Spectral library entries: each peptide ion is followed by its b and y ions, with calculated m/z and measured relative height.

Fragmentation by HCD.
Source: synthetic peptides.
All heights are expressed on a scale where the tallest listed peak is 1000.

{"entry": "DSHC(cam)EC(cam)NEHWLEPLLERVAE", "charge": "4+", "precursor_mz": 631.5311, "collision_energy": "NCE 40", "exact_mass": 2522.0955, "ms2": {"1169.374": [100, "b9"],"1032.315": [170, "b8"],"926.531": [100, "y8"],"903.272": [30, "b7"],"847.820": [40, "b13++"],"829.478": [140, "y7"],"799.293": [300, "b12++"],"789.229": [20, "b6"],"735.986": [20, "b17+++"],"734.772": [240, "b11++"],"716.394": [1000, "y6"],"678.230": [330, "b10++"],"629.198": [50, "b5"],"603.310": [550, "y5"],"585.190": [500, "b9++"],"516.661": [20, "b8++"],"500.156": [50, "b4"],"474.267": [170, "y4"],"463.769": [30, "y8++"],"358.701": [30, "y6++"],"340.125": [100, "b3"],"219.098": [50, "y2"],"148.060": [190, "y1"]}}

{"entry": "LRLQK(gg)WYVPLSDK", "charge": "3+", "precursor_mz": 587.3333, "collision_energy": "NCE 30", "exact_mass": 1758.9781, "ms2": {"1201.684": [30, "b8"],"1102.616": [40, "b7"],"1007.520": [80, "y8"],"939.552": [70, "b6"],"823.954": [20, "y12++"],"821.440": [270, "y7"],"753.473": [130, "b5"],"658.377": [310, "y6"],"625.332": [30, "y9++"],"601.346": [80, "b8++"],"559.309": [1000, "y5"],"551.811": [170, "b7++"],"511.335": [190, "b4"],"470.280": [110, "b6++"],"462.256": [70, "y4"],"383.277": [20, "b3"],"377.240": [60, "b5++"],"349.172": [150, "y3"],"329.692": [20, "y6++"],"280.158": [120, "y5++"],"270.192": [50, "b2"],"262.140": [40, "y2"],"147.113": [50, "y1"]}}

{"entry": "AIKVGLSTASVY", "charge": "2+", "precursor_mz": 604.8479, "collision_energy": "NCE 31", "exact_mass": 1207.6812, "ms2": {"1027.615": [60, "b11"],"1024.567": [90, "y10"],"928.546": [230, "b10"],"841.514": [80, "b9"],"770.477": [70, "b8"],"669.429": [80, "b7"],"582.397": [120, "b6"],"469.313": [50, "b5"],"464.777": [70, "b10++"],"421.261": [60, "b9++"],"412.292": [90, "b4"],"385.742": [40, "b8++"],"368.182": [20, "y3"],"313.223": [60, "b3"],"281.150": [310, "y2"],"185.128": [230, "b2"],"182.081": [1000, "y1"]}}

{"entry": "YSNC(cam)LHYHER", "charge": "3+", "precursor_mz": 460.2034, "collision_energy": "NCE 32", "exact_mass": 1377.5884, "ms2": {"1014.457": [90, "y7"],"854.427": [220, "y6"],"775.319": [50, "b6"],"741.343": [660, "y5"],"608.270": [1000, "y9++"],"604.284": [740, "y4"],"564.754": [370, "y8++"],"507.732": [300, "y7++"],"441.220": [430, "y3"],"427.717": [100, "y6++"],"388.163": [60, "b6++"],"371.175": [320, "y5++"],"304.162": [160, "y2"],"302.646": [40, "y4++"],"251.103": [90, "b2"],"221.114": [20, "y3++"],"175.119": [270, "y1"]}}

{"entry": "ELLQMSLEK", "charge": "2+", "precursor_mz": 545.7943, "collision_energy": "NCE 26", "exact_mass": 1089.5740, "ms2": {"961.539": [30, "y8"],"848.455": [850, "y7"],"735.371": [880, "y6"],"615.317": [10, "b5"],"607.312": [1000, "y5"],"484.277": [20, "b4"],"481.273": [30, "y8++"],"476.271": [460, "y4"],"424.731": [320, "y7++"],"389.239": [90, "y3"],"368.189": [120, "y6++"],"356.218": [50, "b3"],"276.155": [110, "y2"],"243.134": [430, "b2"],"147.113": [140, "y1"]}}

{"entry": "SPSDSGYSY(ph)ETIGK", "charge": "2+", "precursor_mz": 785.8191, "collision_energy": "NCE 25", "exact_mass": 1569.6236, "ms2": {"1386.546": [470, "y12"],"1367.504": [90, "b12"],"1299.514": [400, "y11"],"1254.420": [110, "b11"],"1184.487": [820, "y10"],"1097.455": [510, "y9"],"1040.434": [150, "y8"],"742.303": [1000, "y13++"],"693.777": [120, "y12++"],"592.747": [120, "y10++"],"474.183": [300, "b5"],"418.266": [420, "y4"],"387.151": [500, "b4"],"317.218": [140, "y3"],"272.124": [100, "b3"],"204.134": [810, "y2"],"185.092": [380, "b2"]}}

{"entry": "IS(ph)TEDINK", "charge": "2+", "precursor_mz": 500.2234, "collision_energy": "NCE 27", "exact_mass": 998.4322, "ms2": {"886.355": [1000, "y7"],"719.357": [870, "y6"],"626.207": [80, "b5"],"618.309": [500, "y5"],"489.267": [450, "y4"],"374.240": [430, "y3"],"281.090": [400, "b2"],"261.156": [640, "y2"],"147.113": [240, "y1"]}}

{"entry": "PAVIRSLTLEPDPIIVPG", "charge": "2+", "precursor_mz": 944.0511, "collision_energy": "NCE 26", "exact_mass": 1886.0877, "ms2": {"1715.010": [210, "b16"],"1615.942": [140, "b15"],"1502.858": [130, "b14"],"1292.721": [420, "b12"],"1080.641": [640, "b10"],"951.599": [270, "b9"],"936.504": [20, "y9"],"858.009": [350, "b16++"],"838.515": [70, "b8"],"808.475": [700, "b15++"],"807.461": [30, "y8"],"751.932": [1000, "b14++"],"737.467": [100, "b7"],"695.390": [590, "b13++"],"646.864": [270, "b12++"],"624.383": [20, "b6"],"595.381": [20, "y6"],"589.351": [20, "b11++"],"540.824": [80, "b10++"],"537.351": [30, "b5"],"381.250": [20, "b4"],"272.160": [230, "y3"],"268.166": [50, "b3"],"173.092": [710, "y2"],"169.097": [30, "b2"]}}

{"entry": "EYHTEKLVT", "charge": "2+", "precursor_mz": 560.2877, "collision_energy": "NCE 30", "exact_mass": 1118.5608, "ms2": {"1000.510": [181, "b8"],"901.441": [486, "b7"],"788.357": [292, "b6"],"660.262": [181, "b5"],"589.356": [125, "y5"],"531.220": [111, "b4"],"500.759": [1000, "b8++"],"460.313": [69, "y4"],"451.224": [472, "b7++"],"430.172": [42, "b3"],"414.235": [42, "y7++"],"394.682": [69, "b6++"],"219.134": [319, "y2"],"120.066": [389, "y1"],"110.071": [97, "imm. H"]}}

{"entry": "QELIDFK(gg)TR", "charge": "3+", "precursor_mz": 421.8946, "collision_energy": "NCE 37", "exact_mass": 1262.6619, "ms2": {"893.484": [50, "y6"],"780.400": [340, "y5"],"665.373": [270, "y4"],"599.304": [10, "b5"],"518.305": [440, "y3"],"484.277": [20, "b4"],"371.193": [140, "b3"],"333.190": [40, "y4++"],"276.167": [1000, "y2"],"258.108": [170, "b2"],"175.119": [320, "y1"]}}

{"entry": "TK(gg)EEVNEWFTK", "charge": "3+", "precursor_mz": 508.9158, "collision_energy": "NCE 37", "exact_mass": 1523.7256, "ms2": {"944.432": [30, "b7"],"824.394": [330, "y6"],"815.389": [40, "b6"],"712.346": [40, "y10++"],"710.351": [290, "y5"],"701.346": [200, "b5"],"602.278": [420, "b4"],"581.308": [600, "y4"],"473.235": [400, "b3"],"395.229": [980, "y3"],"344.193": [330, "b2"],"248.160": [1000, "y2"],"198.118": [20, "y3++"],"147.113": [820, "y1"]}}

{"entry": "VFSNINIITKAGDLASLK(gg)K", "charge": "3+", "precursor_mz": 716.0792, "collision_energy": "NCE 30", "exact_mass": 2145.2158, "ms2": {"1358.800": [60, "y12"],"1245.716": [90, "y11"],"1144.668": [60, "y10"],"1024.081": [210, "y18++"],"1016.573": [170, "y9"],"950.547": [1000, "y17++"],"945.536": [170, "y8"],"907.031": [140, "y16++"],"888.515": [60, "y7"],"850.009": [150, "y15++"],"793.467": [420, "y14++"],"773.488": [110, "y6"],"736.446": [110, "y13++"],"687.375": [30, "b13++"],"679.904": [140, "y12++"],"675.346": [20, "b6"],"660.404": [140, "y5"],"623.362": [110, "y11++"],"589.367": [120, "y4"],"572.838": [60, "y10++"],"561.303": [60, "b5"],"502.335": [40, "y3"],"448.219": [40, "b4"],"389.251": [100, "y2"],"334.176": [40, "b3"],"247.144": [230, "b2"],"147.113": [90, "y1"]}}

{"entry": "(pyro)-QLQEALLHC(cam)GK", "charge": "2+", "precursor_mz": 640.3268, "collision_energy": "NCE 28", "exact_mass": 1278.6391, "ms2": {"1133.541": [90, "b10"],"1076.519": [130, "b9"],"927.472": [540, "y8"],"916.489": [130, "b8"],"798.429": [720, "y7"],"779.430": [130, "b7"],"727.392": [840, "y6"],"666.346": [310, "b6"],"614.308": [970, "y5"],"553.262": [1000, "b5"],"528.269": [210, "y9++"],"501.224": [950, "y4"],"482.225": [730, "b4"],"464.239": [130, "y8++"],"364.165": [650, "y3"],"353.182": [940, "b3"],"225.123": [150, "b2"],"204.134": [180, "y2"],"147.113": [120, "y1"]}}

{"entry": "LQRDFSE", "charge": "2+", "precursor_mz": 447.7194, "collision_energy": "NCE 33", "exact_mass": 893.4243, "ms2": {"781.348": [1000, "y6"],"747.378": [420, "b6"],"660.346": [490, "b5"],"653.289": [740, "y5"],"513.278": [830, "b4"],"398.251": [100, "b3"],"374.193": [30, "b6++"],"330.677": [20, "b5++"],"257.143": [50, "b4++"],"242.150": [120, "b2"],"235.092": [450, "y2"],"148.060": [890, "y1"]}}